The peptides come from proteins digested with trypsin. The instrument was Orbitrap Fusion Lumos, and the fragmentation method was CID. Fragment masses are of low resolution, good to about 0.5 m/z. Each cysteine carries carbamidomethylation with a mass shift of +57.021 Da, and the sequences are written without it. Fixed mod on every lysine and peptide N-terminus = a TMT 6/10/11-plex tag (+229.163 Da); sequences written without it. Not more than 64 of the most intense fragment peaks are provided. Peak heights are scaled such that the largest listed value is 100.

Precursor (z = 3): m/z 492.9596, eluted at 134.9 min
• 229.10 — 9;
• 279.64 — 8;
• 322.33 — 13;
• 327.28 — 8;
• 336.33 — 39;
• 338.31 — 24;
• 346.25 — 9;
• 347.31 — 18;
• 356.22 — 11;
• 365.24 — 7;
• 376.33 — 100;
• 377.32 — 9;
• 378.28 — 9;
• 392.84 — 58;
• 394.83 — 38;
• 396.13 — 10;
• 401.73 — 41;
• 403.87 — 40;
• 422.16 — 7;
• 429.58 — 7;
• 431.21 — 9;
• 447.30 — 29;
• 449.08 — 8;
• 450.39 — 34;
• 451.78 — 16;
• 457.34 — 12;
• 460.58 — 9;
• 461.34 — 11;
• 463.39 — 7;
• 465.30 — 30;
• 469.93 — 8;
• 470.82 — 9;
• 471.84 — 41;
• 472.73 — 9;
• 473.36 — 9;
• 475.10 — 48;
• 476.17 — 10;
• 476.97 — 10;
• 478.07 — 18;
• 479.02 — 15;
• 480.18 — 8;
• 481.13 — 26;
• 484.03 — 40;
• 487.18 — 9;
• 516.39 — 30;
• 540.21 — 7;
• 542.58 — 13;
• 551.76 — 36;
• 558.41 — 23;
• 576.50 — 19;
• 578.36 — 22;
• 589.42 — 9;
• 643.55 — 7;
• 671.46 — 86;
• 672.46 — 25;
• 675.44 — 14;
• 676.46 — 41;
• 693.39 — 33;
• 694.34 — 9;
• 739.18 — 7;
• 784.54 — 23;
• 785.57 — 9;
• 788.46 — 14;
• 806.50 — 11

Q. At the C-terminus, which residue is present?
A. K, that is, lysine.

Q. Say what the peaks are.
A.
376.33,y1 +K
578.36,y3 +SD
693.39,y4 +D
347.31,y4 2+
806.50,y5 +I
403.87,y5 2+
460.58,y6 2+ +I
457.34,b2 +LN
558.41,b3 +T
671.46,b4 +I
336.33,b4 2+
784.54,b5 +I
392.84,b5 2+
450.39,b6 2+ +D
551.76,b8 2+ +SD
473.36,y2-H2O
327.28,b4-H2O 2+
487.18,prec-H2O 3+
377.32,y1 13C
672.46,b4 13C
694.34,y4 13C
785.57,b5 13C

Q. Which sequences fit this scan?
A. LNTIIDSDK
ID confidence: high

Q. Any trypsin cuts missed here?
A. No, none.

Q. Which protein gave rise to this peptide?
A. ATP-binding cassette sub-family C member 4 (Abcc4, E9Q236), residues 1235 to 1243.

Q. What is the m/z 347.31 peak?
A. mz=347.31; ion=y4 2+; description=the last 4 residues (DSDK), charge 2+